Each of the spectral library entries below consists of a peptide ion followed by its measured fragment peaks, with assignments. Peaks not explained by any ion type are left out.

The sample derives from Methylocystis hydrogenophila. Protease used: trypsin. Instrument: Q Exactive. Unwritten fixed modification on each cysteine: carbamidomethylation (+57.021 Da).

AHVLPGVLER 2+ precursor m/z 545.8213
84.045 3 imm(E-H2O)
86.097 48 imm(L/I)
110.072 13 imm(H)
175.119 19 y1+
181.109 16 a2+
209.103 100 b2+
237.135 6 internal HV
254.148 3 internal PGV
290.159 3 b3-H2O+
308.171 72 b3+
421.256 10 b4+
510.308 9 y9++
653.359 3 y6-NH3+
670.388 74 y6+
783.472 44 y7+
882.540 51 y8+
Conf.: very strong

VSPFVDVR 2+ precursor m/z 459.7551
70.066 98 imm(P)
72.082 67 imm(V)
112.087 3 imm(R-NH3)
120.081 15 imm(F)
157.097 7 internal SP-CO
158.093 3 y1-NH3+
159.113 36 a2+
167.082 3 internal SP-H2O
169.097 2 b2-H2O+
175.119 16 y1+
185.092 5 internal SP
187.108 29 b2+
217.134 37 internal PF-CO
245.128 29 internal PF
257.161 1 y2-NH3+
274.187 100 y2+
332.163 2 internal SPF
344.197 3 internal PFV
362.172 3 internal FVD
366.706 96 y6++
389.214 11 y3+
410.222 7 y7++
488.283 37 y4+
635.351 56 y5+
732.404 48 y6+
819.437 5 y7+
Conf.: very strong

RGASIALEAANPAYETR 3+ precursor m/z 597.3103
136.076 9 imm(Y)
141.102 5 internal PA-CO
143.082 4 internal AA
169.097 5 internal PA
175.119 12 y1+
186.087 7 internal AN
216.098 9 internal GAS
243.134 10 internal LE
276.167 18 y2+
278.664 9 b6++
314.172 5 internal ALE
335.205 13 b7++
368.685 30 y6++
399.727 30 b8++
435.246 11 b9++
485.284 14 b5+
528.327 7 a6+
556.320 59 b6+
568.273 18 y4+
591.632 6 parent-NH3+++
639.309 18 y5+
669.404 43 b7+
719.338 5 y6-NH3+
736.362 100 y6+
770.450 5 a8+
798.446 53 b8+
841.487 4 a9+
850.404 36 y7+
869.484 26 b9+
912.530 6 a10+
921.441 18 y8+
940.527 18 b10+
992.480 11 y9+
1054.566 16 b11+
1121.517 7 y10+
Conf.: very strong

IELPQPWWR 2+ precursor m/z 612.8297
86.097 60 imm(L/I)
101.072 4 imm(Q)
102.055 4 imm(E)
159.092 3 imm(W)
175.119 10 y1+
183.149 2 internal LP-CO
198.124 6 internal PQ-CO
211.144 3 internal LP
215.139 39 a2+
226.119 28 internal PQ
243.134 100 b2+
322.669 3 y4++
339.203 2 internal LPQ
356.219 4 b3+
361.198 2 y2+
426.711 5 y6-NH3++
435.224 27 y6++
491.766 7 y7++
627.305 3 y4-NH3+
644.330 57 y4+
755.362 3 y5-NH3+
772.384 8 y5+
852.410 2 y6-NH3+
869.441 99 y6+
982.526 22 y7+
1111.567 7 y8+
Conf.: very strong

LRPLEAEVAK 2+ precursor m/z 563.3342
84.045 8 imm(E-H2O)
84.081 44 imm(K-NH3)
86.097 40 imm(L/I)
101.108 5 imm(K)
102.056 14 imm(E)
129.102 97 y1-H2O+
130.086 40 y1-NH3+
147.113 100 y1+
200.139 11 y2-H2O+
201.124 7 y2-NH3+
218.150 67 y2+
253.166 40 b2-NH3+
270.193 21 b2+
317.218 16 y3+
340.710 6 b6++
405.228 16 b7++
428.743 9 y8++
429.199 10 internal EAEV
454.766 5 b8++
517.302 6 y5+
609.373 9 b5+
680.405 10 b6+
781.460 6 a7+
809.451 88 b7+
856.478 29 y8+
880.524 18 a8+
908.519 46 b8+
951.563 15 a9+
979.557 42 b9+
Conf.: very strong